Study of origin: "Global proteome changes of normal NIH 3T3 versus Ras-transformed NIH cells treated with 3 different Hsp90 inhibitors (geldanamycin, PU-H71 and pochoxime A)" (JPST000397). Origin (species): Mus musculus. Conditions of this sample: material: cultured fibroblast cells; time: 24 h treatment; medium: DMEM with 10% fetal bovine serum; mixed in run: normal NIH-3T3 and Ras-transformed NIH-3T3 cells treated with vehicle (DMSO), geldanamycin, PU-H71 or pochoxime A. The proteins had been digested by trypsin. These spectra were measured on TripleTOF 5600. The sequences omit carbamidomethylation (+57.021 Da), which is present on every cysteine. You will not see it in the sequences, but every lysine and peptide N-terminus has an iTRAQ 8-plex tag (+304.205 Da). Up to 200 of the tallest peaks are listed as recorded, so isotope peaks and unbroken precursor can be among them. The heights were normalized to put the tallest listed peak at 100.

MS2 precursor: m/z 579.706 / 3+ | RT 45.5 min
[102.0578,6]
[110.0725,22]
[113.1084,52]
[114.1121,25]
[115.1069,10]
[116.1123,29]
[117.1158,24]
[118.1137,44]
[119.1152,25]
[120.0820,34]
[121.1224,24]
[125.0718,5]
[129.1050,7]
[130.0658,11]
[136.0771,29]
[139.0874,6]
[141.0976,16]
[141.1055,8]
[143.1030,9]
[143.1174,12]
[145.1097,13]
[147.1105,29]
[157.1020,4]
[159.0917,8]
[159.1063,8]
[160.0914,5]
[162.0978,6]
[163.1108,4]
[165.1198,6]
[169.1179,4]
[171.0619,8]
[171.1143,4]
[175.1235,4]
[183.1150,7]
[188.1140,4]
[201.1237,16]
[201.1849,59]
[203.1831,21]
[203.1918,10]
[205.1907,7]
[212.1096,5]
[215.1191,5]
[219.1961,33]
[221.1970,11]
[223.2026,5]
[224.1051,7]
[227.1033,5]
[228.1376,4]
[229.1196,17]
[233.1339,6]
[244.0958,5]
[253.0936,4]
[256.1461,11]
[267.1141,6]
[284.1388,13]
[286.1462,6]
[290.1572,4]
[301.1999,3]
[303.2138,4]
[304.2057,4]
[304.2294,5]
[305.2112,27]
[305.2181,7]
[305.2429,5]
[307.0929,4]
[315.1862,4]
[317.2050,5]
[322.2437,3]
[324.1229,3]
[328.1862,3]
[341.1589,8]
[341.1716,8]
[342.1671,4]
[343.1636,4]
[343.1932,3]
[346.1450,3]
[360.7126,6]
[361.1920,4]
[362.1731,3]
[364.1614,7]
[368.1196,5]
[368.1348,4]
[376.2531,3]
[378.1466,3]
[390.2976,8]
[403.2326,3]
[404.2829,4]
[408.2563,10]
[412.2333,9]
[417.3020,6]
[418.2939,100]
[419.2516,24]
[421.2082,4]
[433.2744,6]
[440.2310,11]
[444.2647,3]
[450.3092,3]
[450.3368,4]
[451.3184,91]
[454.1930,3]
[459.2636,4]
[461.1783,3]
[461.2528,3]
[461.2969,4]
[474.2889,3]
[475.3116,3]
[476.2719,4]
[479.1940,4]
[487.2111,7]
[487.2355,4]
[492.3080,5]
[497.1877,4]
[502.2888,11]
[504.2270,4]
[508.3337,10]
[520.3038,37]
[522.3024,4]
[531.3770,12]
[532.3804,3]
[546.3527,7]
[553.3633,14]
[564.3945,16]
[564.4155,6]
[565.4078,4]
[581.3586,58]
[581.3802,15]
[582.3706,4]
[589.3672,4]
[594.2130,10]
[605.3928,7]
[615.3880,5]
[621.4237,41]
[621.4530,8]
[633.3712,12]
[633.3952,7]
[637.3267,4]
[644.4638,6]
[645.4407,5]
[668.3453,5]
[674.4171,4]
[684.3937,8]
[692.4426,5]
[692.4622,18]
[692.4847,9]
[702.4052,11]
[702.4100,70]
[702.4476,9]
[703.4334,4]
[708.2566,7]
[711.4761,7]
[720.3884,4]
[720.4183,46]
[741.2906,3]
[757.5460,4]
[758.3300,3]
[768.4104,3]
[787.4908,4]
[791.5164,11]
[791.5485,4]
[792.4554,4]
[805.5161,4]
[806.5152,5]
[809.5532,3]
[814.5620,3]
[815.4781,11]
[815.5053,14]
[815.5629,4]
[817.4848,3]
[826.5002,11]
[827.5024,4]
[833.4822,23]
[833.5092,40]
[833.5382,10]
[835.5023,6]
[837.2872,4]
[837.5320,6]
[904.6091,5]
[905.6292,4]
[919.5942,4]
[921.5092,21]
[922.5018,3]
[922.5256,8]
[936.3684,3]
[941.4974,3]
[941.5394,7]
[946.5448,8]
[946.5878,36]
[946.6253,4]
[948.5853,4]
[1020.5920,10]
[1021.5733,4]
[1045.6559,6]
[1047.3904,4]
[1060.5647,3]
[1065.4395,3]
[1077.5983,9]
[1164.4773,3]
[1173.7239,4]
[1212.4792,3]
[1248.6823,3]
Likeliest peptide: NTISLLVAGLK
Certainty: 99%
Calculated monoisotopic mass: 1736.1021 Da; Intensity explained: 33%; Cleavages seen: 10 of 10; Source protein: Cytoplasmic dynein 1 heavy chain 1 (Dync1h1, Q9JHU4); Species: Mus musculus; Order not fixed by the main ion series: none
Fragment assignments: 451.32 = y1, 621.42 = y3, 692.46 = y4, 904.61 = y6, 419.25 = b1, 520.30 = b2, 633.40 = b3, 720.42 = b4, 833.51 = b5, 946.59 = b6, 1045.66 = b7, 1173.72 = b9, 502.29 = b2-H2O, 702.41 = b4-H2O, 492.31 = a2, 605.39 = a3, 305.21 = intact tag, 113.11 = tag reporter, 114.11 = tag reporter, 115.11 = tag reporter, 116.11 = tag reporter, 117.12 = tag reporter, 118.11 = tag reporter, 119.12 = tag reporter, 121.12 = tag reporter